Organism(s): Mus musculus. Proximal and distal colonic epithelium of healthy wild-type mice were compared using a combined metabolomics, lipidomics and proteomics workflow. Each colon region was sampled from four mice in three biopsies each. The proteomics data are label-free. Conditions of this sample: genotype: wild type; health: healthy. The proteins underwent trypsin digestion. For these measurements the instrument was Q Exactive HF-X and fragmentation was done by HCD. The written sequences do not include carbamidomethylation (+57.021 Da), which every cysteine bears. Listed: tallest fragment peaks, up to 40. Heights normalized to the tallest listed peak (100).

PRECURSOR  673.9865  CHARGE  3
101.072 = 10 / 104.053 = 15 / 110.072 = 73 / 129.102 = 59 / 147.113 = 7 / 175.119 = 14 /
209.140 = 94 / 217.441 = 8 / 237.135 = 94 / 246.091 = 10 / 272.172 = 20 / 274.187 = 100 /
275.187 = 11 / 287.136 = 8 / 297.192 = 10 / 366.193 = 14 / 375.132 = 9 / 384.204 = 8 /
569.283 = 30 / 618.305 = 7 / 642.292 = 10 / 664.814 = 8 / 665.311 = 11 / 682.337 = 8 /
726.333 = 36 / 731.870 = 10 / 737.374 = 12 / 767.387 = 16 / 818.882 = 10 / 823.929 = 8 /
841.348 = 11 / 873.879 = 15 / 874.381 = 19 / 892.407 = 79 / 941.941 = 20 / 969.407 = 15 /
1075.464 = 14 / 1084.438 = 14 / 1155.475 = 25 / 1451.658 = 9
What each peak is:
- 175.119: y1
- 274.187: y2
- 841.348: y6
- 969.407: y7
- 1084.438: y8
- 1155.475: y9
- 642.292: y10^2+
- 1451.658: y12
- 726.333: y12^2+
- 892.407: y15^2+
- 941.941: y16^2+
- 237.135: b2
- 384.204: b3
- 569.283: b5
- 737.374: b7
- 873.879: b15^2+
- 366.193: b3-H2O
- 209.140: a2
- 297.192: int. PAK
- 101.072: immonium Q
- 110.072: immonium H
- 874.381: b15^2+ isotope
Top hit: HVFGQPAKADQCYEDVR, probability 99%
Mods: only the fixed ones
Formula: C87H130N26O28S
Backbone bonds with an ion: 11 of 16
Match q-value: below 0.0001
Source protein: Coronin-1A (Coro1a, O89053)
Residues: 13-29
Species: Mus musculus
Measured neutral mass: 2018.938 Da
Order not fixed by the main ion series: G4-Q5, P6-A7, C12-D15